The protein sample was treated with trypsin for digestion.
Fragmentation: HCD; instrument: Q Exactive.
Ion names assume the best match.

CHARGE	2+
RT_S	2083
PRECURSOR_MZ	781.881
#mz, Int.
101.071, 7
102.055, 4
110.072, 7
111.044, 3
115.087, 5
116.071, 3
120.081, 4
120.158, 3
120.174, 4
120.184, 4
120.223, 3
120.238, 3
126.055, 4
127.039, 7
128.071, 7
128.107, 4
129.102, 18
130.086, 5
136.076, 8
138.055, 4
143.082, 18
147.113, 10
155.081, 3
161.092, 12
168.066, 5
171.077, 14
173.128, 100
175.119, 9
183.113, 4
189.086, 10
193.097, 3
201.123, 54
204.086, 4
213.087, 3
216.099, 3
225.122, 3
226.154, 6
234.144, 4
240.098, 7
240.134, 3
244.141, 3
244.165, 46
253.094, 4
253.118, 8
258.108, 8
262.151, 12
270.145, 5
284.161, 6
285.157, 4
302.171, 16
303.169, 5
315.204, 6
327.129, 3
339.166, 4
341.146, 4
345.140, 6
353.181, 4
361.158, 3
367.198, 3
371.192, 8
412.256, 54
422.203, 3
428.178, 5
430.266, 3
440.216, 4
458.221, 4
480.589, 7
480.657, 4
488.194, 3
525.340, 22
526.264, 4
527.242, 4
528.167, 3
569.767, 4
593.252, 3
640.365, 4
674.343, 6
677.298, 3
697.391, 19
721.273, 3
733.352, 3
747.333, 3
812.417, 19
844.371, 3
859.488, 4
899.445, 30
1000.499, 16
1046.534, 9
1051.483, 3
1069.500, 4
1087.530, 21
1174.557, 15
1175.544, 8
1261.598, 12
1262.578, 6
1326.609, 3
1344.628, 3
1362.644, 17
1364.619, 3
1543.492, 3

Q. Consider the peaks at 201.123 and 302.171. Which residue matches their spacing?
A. Spacing 101.048 -> threonine (T), residue mass 101.048.

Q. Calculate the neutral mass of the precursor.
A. 1561.747 Da, calculated as (m/z − 1.00728) × 2.

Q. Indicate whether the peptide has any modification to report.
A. Yes. To be listed: deamidation on N9.

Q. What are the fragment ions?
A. 147.113 = y1 +K; 244.165 = y2 +P; 315.204 = y3 +A; 412.256 = y4 +P; 525.340 = y5 +L; 640.365 = y6 +D; 697.391 = y7 +G; 812.417 = y8 +N[+0.9840]; 899.445 = y9 +S; 1000.499 = y10 +T; 1087.530 = y11 +S; 1174.557 = y12 +S; 1261.598 = y13 +S; 1362.644 = y14 +T; 201.123 = b2 +TV; 302.171 = b3 +T; 129.102 = y1-H2O; 130.086 = y1-NH3; 226.154 = y2-H2O; 1344.628 = y14-H2O; 183.113 = b2-H2O; 284.161 = b3-H2O; 371.192 = b4-H2O; 458.221 = b5-H2O; 173.128 = a2; 161.092 = internal-TS-CO; 171.077 = internal-TS-H2O; 189.086 = internal-TS

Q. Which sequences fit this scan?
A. TVTSSSTSN[+0.9840]GDLPAPK
Reliability: high

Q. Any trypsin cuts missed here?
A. Zero missed sites.

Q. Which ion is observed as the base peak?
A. m/z: 173.128 | Ion: a2 | Description: the first 2 residues (TV), charge 1+, minus CO